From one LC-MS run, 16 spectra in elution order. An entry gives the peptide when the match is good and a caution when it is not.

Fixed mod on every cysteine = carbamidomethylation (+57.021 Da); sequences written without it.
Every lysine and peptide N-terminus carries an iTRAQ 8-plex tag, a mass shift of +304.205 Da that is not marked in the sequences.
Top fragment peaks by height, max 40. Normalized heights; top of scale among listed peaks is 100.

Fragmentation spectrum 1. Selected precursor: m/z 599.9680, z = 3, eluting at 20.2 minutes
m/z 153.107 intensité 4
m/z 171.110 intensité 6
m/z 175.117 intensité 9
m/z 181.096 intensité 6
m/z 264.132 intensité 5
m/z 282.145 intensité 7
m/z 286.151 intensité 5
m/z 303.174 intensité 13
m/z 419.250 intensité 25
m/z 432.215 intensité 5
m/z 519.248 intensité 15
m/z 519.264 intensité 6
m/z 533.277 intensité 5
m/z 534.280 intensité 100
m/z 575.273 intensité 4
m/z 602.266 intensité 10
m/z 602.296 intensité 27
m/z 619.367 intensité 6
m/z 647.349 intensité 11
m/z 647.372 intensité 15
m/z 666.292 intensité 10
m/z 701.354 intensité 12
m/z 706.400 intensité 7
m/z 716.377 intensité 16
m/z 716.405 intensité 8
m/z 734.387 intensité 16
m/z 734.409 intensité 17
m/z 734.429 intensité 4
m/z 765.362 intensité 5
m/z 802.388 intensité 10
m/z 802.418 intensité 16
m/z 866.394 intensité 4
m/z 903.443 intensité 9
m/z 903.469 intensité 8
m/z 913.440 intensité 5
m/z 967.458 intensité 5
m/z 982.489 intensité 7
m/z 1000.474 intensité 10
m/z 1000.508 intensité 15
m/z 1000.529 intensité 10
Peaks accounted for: b2 (534.28) | b1 (419.25) | b4 (734.41) | b4-H2O (716.38) | y5 (519.25) | b3 (647.37) | y3 (303.17) | y7-CH4SO (701.35) | y6 (666.29) | y1 (175.12) | y9-CH4SO (903.44) | a4 (706.40) | a3 (619.37) | y7 (765.36) | y4 (432.22) | y3-NH3 (286.15) | y9 (967.46) | y8 (866.39)
Interpretation: NDLSPTTVM(ox)SEGAR (99%)
Share of listed intensity explained: 58%

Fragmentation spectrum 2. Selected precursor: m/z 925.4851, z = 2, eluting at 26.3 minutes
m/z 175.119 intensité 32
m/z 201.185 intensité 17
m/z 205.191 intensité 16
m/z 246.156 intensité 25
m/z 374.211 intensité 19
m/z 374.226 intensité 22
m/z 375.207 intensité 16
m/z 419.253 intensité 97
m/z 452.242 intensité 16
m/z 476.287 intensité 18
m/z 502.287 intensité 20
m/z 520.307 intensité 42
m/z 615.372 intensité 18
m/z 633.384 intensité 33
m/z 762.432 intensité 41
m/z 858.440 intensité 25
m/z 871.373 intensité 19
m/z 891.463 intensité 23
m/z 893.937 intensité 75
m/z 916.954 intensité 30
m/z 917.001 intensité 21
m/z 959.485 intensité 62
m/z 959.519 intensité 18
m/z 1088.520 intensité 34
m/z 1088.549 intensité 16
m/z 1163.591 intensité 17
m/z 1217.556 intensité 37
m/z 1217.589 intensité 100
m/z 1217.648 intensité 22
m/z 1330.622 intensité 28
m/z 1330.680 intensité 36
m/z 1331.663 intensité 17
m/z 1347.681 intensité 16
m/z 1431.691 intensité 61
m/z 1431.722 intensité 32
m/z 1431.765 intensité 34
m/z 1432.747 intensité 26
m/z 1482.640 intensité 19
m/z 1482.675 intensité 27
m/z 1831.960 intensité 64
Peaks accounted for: y11 (1217.59) | b1 (419.25) | y9 (959.49) | b2 (520.31) | b4 (762.43) | y12 (1330.68) | y10 (1088.52) | b3 (633.38) | y1 (175.12) | y13 (1431.72) | precursor-NH3(2+) (916.95) | y2 (246.16) | y8 (858.44) | b5 (891.46) | b2-H2O (502.29) | y3 (374.21) | b3-H2O (615.37) | b8 (1163.59) | b10 (1347.68)
Interpretation: NTIEETGNLAEQAR (99%)
Share of listed intensity explained: 54%

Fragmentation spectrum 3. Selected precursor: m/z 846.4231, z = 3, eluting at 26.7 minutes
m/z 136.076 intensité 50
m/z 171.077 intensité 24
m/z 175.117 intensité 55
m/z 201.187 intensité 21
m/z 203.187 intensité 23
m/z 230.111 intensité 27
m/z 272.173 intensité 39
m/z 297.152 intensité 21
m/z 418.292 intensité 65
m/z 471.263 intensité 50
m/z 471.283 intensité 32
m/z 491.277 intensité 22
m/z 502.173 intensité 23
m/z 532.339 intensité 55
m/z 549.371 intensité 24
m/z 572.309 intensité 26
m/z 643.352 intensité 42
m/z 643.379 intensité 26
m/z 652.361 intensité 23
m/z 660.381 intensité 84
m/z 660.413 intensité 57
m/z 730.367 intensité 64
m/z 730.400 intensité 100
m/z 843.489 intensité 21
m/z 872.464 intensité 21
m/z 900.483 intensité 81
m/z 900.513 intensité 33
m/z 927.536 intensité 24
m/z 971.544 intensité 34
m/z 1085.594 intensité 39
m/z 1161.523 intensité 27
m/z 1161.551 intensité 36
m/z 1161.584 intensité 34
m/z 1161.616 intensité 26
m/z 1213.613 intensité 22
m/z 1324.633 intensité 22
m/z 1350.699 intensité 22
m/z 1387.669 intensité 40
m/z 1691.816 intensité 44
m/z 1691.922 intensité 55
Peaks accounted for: b3 (660.38) | y9 (900.48) | b1 (418.29) | y7 (730.37) | y1 (175.12) | b2 (532.34) | imm Y (136.08) | y4 (471.26) | y6 (643.35) | b7 (1161.55) | y10 (971.54) | y5 (572.31) | b3-NH3 (643.38) | y14 (1213.61) | b8 (1324.63) | int. PAQ (297.15) | b5 (872.46)
Interpretation: LNQPDCEYGAGGAGISATPAQR (99%)
Share of listed intensity explained: 49%

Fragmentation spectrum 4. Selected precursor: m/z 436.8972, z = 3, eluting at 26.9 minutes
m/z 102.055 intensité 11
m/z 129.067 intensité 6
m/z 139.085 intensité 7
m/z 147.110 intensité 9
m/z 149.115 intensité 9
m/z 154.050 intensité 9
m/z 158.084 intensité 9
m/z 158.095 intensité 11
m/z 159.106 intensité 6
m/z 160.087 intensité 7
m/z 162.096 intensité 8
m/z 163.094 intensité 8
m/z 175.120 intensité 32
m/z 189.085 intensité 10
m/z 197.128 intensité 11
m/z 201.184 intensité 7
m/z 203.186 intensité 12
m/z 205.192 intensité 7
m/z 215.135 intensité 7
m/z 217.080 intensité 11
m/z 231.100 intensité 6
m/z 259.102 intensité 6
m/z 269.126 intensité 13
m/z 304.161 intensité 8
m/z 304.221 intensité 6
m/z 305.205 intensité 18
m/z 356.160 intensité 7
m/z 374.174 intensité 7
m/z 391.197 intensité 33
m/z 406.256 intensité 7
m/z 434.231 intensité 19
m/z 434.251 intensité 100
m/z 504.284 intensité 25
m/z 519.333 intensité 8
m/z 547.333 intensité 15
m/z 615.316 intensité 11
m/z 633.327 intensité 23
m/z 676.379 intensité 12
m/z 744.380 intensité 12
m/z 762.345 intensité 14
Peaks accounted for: b1 (434.25) | y3 (391.20) | y1 (175.12) | y4 (504.28) | y5 (633.33) | b2 (547.33) | b3 (676.38) | imm E (102.06) | int. SE (217.08) | y5-H2O (615.32) | y1-NH3 (158.10) | y2 (304.16) | y3-NH3 (374.17) | a1 (406.26)
Interpretation: ELEEISER (50%) or ELEELSER (45%)

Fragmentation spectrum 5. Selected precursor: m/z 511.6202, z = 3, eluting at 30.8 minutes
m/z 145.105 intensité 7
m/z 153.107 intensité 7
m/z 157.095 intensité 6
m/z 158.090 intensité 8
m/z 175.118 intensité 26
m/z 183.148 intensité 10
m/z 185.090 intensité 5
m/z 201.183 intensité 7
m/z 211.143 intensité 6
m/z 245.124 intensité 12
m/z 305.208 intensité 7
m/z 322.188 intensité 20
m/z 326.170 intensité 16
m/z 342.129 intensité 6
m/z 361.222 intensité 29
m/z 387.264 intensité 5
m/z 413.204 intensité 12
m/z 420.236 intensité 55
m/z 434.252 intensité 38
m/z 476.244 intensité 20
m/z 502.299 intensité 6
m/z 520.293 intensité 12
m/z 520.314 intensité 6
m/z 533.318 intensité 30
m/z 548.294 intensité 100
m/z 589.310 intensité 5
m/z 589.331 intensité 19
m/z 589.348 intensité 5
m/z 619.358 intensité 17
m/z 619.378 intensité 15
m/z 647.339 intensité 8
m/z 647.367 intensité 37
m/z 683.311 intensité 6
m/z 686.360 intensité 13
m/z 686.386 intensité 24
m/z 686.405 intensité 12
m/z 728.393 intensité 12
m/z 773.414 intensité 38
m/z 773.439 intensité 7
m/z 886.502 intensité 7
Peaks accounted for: b2 (548.29) | b1 (434.25) | y7 (773.41) | b3 (647.37) | y3 (361.22) | y1 (175.12) | y6 (686.39) | y4 (476.24) | y5 (589.33) | int. PLD (326.17) | a3 (619.38) | a2 (520.29) | int. SPLD (413.20) | y2-NH3 (245.12) | int. PL-CO (183.15) | y1-NH3 (158.09) | y8 (886.50) | int. PL (211.14) | int. SP (185.09)
Interpretation: ENVISPLDVSR (99%)
Share of listed intensity explained: 64%

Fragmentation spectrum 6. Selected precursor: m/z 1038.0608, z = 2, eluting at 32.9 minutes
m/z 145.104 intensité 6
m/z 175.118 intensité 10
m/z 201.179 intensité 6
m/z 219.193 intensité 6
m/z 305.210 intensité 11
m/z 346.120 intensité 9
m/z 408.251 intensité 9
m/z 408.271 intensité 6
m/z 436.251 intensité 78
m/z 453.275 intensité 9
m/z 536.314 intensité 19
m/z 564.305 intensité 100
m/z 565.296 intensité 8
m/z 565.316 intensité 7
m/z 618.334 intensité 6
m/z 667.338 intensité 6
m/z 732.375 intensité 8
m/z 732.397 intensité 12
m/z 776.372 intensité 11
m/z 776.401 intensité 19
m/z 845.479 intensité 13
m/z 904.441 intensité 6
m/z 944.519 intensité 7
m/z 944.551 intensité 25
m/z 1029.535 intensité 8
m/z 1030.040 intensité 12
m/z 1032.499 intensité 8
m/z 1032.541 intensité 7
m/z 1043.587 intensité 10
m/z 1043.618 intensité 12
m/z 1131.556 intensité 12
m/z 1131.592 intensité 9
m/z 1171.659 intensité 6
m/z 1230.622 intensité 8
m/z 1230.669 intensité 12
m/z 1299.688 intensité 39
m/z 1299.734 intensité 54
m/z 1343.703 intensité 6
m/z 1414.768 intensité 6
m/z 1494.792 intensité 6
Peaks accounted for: b2 (564.31) | b1 (436.25) | y11 (1299.73) | a2 (536.31) | b4 (776.40) | y7 (845.48) | precursor-NH3(2+) isotope (1030.04) | y9 (1043.62) | whole tag (305.21) | y1 (175.12) | b7 (1131.59) | a1 (408.25) | b8 (1230.62) | precursor-NH3(2+) (1029.54) | b6 (1032.50) | y6 (732.38) | y8 (944.52) | int. PDQQVV (667.34) | y12 (1414.77) | y10 (1171.66) | b9 (1343.70) | y13-NH3 (1494.79) | y5 (618.33) | b5 (904.44)
Interpretation: MQPDQQVVINCAIVR (99%)
Share of listed intensity explained: 70%

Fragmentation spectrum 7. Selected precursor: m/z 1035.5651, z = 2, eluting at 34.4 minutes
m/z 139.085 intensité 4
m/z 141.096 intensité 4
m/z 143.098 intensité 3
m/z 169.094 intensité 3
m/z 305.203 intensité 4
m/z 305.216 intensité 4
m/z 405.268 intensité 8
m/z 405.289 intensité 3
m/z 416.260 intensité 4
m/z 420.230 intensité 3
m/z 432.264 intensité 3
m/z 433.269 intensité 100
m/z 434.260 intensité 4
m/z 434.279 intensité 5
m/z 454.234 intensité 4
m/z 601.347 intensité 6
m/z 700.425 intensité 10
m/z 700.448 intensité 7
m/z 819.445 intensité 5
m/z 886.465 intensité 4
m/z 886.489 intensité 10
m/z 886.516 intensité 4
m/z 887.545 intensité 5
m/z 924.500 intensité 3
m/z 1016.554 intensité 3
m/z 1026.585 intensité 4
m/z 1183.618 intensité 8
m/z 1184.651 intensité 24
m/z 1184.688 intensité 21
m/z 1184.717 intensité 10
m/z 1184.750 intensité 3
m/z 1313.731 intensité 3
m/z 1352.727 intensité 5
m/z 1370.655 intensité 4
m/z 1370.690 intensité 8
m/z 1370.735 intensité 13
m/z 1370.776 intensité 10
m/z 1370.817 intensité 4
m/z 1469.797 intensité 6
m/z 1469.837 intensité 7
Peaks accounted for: b1 (433.27) | y12 (1184.65) | y14 (1370.74) | b6 (886.49) | b4 (700.43) | b9 (1183.62) | y15 (1469.80) | y17(2+) (819.45) | y14-H2O (1352.73) | y9 (887.55) | y4 (416.26) | precursor-H2O(2+) (1026.59) | y10 (1016.55) | y13 (1313.73)
Interpretation: QPAVGEPAEATVTVLAGR (90%)
Share of listed intensity explained: 58%

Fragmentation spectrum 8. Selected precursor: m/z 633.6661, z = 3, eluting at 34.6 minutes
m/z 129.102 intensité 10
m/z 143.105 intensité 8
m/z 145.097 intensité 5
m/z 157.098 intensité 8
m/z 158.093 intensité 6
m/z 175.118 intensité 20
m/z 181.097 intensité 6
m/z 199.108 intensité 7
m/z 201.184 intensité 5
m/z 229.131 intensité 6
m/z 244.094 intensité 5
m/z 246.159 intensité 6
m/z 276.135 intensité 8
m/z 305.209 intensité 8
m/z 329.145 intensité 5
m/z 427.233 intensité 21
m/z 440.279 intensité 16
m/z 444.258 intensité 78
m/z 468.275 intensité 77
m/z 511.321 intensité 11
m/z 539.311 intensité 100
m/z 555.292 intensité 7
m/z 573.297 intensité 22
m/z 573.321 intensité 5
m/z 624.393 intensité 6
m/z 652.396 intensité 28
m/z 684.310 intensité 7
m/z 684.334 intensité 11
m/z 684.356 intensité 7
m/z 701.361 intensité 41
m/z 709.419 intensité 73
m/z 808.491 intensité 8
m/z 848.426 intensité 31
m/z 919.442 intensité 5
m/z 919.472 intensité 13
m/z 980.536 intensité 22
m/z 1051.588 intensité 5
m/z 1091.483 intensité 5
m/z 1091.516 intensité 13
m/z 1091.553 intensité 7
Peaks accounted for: b2 (539.31) | y4 (444.26) | b1 (468.28) | b4 (709.42) | y6 (701.36) | y7 (848.43) | b3 (652.40) | y5 (573.30) | b7 (980.54) | y4-NH3 (427.23) | y1 (175.12) | a1 (440.28) | y10 (1091.52) | y8 (919.47) | y6-NH3 (684.33) | a2 (511.32) | int. GV-CO (129.10) | int. GV (157.10) | int. FQ (276.14) | b5 (808.49) | int. PT (199.11) | y5-H2O (555.29) | a3 (624.39) | y2 (246.16) | y1-NH3 (158.09) | y2-NH3 (229.13) | int. PT-H2O (181.10) | int. GVGD (329.15) | int. GDA (244.09) | b8 (1051.59)
Interpretation: YAIGVGDAFQEPTAR (99%)
Share of listed intensity explained: 91%

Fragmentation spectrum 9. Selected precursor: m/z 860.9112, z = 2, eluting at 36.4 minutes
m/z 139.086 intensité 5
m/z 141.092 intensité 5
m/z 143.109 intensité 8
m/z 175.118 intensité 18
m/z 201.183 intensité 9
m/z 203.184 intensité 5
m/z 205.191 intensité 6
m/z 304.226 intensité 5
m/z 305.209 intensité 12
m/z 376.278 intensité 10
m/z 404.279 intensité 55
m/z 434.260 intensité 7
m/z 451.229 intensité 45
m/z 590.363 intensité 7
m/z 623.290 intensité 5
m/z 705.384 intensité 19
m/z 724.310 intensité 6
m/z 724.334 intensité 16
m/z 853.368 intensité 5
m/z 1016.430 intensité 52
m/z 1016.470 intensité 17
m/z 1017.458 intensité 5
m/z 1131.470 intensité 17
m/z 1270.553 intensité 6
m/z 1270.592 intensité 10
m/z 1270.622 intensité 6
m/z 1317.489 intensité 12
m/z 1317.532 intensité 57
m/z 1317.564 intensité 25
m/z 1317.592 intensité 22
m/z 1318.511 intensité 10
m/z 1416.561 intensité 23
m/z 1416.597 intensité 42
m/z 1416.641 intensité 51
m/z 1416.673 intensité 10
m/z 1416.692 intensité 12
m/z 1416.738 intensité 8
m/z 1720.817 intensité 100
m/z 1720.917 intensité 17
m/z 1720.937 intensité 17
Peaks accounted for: precursor (1720.82) | y10 (1317.53) | b1 (404.28) | y8 (1016.43) | y3 (451.23) | b3 (705.38) | y1 (175.12) | y9 (1131.47) | y6 (724.33) | b8 (1270.59) | b2 (590.36) | y5 (623.29) | y7 (853.37)
Interpretation: VWDYETGDFER (99%)
Share of listed intensity explained: 53%

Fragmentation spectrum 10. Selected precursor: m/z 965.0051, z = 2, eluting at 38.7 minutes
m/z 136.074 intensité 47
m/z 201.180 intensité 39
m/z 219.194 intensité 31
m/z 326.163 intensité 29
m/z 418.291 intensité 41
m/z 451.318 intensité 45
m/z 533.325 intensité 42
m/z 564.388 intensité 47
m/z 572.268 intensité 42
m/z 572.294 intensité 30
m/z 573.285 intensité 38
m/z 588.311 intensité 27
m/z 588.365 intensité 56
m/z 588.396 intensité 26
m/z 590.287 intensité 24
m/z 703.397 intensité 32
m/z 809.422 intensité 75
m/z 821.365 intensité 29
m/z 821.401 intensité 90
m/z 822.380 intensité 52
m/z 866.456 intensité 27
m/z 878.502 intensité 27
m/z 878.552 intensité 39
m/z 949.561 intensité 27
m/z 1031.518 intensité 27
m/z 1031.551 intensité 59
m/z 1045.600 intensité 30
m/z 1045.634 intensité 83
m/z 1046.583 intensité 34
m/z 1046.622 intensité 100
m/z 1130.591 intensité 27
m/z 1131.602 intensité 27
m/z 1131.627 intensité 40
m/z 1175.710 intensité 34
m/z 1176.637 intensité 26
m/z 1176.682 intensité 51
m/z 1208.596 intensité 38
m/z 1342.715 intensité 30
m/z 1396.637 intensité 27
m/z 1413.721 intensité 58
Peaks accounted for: y7 (809.42) | b2 (533.33) | b1 (418.29) | y11 (1208.60) | b4-H2O (703.40)
Interpretation: LDSTQVGDFLGESTR (90%)
Share of listed intensity explained: 14%

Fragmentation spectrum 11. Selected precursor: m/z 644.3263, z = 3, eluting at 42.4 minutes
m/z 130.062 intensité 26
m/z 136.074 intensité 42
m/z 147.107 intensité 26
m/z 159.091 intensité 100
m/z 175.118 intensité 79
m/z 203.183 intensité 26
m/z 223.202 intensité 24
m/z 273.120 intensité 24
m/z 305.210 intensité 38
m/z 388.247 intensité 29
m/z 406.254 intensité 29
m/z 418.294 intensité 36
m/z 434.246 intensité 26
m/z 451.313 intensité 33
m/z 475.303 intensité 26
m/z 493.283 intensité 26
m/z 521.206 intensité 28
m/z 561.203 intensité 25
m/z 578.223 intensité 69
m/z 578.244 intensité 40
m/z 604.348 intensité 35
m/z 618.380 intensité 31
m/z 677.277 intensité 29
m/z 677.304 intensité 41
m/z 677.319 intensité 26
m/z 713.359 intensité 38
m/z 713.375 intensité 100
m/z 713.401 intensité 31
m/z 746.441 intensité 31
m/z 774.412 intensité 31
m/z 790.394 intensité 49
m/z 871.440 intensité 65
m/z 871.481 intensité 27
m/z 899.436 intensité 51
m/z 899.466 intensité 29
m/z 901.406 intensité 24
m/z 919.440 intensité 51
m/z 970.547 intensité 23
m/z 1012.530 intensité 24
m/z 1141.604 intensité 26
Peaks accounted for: imm W (159.09) | b4 (713.38) | y1 (175.12) | y8 (919.44) | y7 (790.39) | imm Y (136.07) | y6 (677.30) | y5 (578.24) | whole tag (305.21) | b1 (406.25) | b5 (899.47) | y4 (521.21) | b2 (493.28) | b7 (1141.60) | y5-NH3 (561.20) | y8-H2O (901.41) | y2-NH3 (273.12) | b6 (1012.53)
Interpretation: TSYGWIEIVGCADR (99%)
Share of listed intensity explained: 51%

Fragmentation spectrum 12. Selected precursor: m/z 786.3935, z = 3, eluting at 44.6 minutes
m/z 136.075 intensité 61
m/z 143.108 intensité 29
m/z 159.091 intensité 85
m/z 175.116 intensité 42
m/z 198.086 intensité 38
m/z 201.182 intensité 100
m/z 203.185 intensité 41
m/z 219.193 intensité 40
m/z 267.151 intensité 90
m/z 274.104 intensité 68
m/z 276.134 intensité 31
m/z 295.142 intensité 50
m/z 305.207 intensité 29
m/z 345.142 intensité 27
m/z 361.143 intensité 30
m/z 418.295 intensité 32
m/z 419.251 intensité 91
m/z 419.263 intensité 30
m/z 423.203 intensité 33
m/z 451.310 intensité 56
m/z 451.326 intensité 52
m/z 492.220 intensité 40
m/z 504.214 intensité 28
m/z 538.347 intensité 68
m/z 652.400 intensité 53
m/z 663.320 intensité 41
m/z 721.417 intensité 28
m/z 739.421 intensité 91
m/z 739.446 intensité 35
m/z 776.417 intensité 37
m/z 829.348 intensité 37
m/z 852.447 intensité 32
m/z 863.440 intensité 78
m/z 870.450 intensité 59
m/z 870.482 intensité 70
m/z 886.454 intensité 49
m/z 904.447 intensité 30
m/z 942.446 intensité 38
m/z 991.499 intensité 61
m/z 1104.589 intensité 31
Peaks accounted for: b1 (419.25) | imm W (159.09) | y7 (863.44) | imm Y (136.08) | y8 (991.50) | b6-H2O (886.45) | y1 (175.12) | y5 (663.32) | y6 (776.42) | y9 (1104.59)
Interpretation: NPTEGTWYIQSLCQSLR (90%)
Share of listed intensity explained: 29%

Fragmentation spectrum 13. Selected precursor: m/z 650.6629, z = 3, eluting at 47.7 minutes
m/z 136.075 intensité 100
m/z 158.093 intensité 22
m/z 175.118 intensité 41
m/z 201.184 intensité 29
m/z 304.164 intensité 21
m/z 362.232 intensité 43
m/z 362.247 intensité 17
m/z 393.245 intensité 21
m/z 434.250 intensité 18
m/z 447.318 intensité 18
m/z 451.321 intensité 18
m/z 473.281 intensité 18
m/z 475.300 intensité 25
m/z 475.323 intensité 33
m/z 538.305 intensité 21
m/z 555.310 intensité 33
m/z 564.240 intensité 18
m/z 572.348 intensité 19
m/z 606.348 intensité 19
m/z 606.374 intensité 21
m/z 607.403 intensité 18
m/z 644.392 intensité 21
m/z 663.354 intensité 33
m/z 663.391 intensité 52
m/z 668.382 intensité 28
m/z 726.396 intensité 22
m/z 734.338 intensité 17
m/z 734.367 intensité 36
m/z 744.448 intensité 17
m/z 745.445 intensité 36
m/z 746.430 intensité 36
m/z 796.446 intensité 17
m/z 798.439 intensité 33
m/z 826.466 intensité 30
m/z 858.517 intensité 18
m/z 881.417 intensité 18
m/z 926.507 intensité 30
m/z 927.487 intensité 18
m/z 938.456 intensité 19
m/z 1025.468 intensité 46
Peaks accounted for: imm Y (136.08) | b4 (663.39) | y9 (1025.47) | b1 (362.23) | y1 (175.12) | b2 (475.32) | y1-NH3 (158.09) | y2 (304.16) | y8 (938.46) | b3 (606.35) | y7 (881.42) | a2 (447.32) | y4 (564.24) | y6 (734.34)
Interpretation: GLMGYVSGFGIMEER (99%)
Share of listed intensity explained: 42%

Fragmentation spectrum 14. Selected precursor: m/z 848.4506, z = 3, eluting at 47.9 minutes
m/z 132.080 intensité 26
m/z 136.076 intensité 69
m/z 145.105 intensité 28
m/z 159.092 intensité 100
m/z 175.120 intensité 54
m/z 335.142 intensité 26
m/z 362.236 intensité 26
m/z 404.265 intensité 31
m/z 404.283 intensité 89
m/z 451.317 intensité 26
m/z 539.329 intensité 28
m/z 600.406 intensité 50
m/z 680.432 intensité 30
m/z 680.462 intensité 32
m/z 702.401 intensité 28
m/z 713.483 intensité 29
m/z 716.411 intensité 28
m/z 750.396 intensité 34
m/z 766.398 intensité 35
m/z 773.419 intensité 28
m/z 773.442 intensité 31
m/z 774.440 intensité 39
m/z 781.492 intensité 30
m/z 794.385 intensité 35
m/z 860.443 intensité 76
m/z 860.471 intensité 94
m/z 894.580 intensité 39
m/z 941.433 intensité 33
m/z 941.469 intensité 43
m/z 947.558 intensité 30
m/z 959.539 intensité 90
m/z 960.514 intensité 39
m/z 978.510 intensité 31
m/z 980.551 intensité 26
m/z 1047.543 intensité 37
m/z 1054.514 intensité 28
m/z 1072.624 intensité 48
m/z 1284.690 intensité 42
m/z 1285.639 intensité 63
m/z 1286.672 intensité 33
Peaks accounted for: imm W (159.09) | y9 (860.47) | y10 (959.54) | imm Y (136.08) | b9 (1285.64) | y1 (175.12) | y11 (1072.62) | b6-H2O (960.51) | b7-H2O (1047.54) | b4 (750.40) | b6 (978.51) | y7 (716.41) | y8 (773.42)
Interpretation: FSPNLDSYGWLVSGGQSGLVR (90%)
Share of listed intensity explained: 42%

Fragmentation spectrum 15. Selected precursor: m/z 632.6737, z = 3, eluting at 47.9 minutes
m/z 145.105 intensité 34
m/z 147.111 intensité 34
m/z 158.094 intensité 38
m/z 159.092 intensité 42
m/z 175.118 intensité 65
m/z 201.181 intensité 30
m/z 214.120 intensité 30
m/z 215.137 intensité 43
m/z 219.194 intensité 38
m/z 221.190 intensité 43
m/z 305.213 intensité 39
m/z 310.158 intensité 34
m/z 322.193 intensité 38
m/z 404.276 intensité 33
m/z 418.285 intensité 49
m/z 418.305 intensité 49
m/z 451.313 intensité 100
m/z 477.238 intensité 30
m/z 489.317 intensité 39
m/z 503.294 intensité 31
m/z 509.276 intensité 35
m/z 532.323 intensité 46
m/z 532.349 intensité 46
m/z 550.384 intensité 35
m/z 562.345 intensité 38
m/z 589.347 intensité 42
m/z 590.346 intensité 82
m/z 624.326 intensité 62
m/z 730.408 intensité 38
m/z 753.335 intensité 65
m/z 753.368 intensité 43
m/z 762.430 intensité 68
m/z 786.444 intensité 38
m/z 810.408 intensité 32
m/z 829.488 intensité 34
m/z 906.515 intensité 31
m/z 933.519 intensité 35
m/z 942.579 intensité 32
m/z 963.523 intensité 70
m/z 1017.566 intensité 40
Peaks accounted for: b3 (590.35) | y1 (175.12) | whole tag (305.21) | y1-NH3 (158.09) | a3 (562.35) | y2 (322.19) | b6 (933.52)
Interpretation: DGLPVFVVAEQDFR (90%)
Share of listed intensity explained: 19%

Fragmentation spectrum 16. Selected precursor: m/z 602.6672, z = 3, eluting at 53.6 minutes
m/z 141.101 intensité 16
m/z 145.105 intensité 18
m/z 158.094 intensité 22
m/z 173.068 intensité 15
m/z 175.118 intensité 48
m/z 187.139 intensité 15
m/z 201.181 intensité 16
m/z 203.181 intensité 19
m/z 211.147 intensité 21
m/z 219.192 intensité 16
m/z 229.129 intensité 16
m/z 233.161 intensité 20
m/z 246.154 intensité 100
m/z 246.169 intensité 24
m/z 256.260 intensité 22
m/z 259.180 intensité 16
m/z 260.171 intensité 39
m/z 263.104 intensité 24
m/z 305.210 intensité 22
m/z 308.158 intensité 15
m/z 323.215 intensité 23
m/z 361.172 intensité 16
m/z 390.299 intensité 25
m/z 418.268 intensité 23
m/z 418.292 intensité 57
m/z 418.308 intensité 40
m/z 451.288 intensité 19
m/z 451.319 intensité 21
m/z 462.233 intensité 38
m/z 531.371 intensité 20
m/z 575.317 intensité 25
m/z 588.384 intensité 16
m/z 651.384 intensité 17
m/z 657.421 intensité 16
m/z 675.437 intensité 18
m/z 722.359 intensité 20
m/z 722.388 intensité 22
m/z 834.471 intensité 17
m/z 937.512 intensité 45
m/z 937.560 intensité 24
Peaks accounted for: y2 (246.15) | b1 (418.29) | y1 (175.12) | b6 (937.51) | y4 (462.23) | a1 (390.30) | y5 (575.32) | int. FD (263.10) | y1-NH3 (158.09) | whole tag (305.21) | y6 (722.39) | b2 (531.37) | b4 (675.44) | y2-NH3 (229.13) | b4-H2O (657.42)
Interpretation: LLGSFDFFLTDAR (99%)
Share of listed intensity explained: 49%

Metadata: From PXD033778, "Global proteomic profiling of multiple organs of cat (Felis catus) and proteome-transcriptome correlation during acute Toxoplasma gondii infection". The biological source of the sample is Felis catus. Sample details: time: 7 days post-infection. Enzyme used for proteolysis: trypsin. What were the spectra measured on? TripleTOF 5600.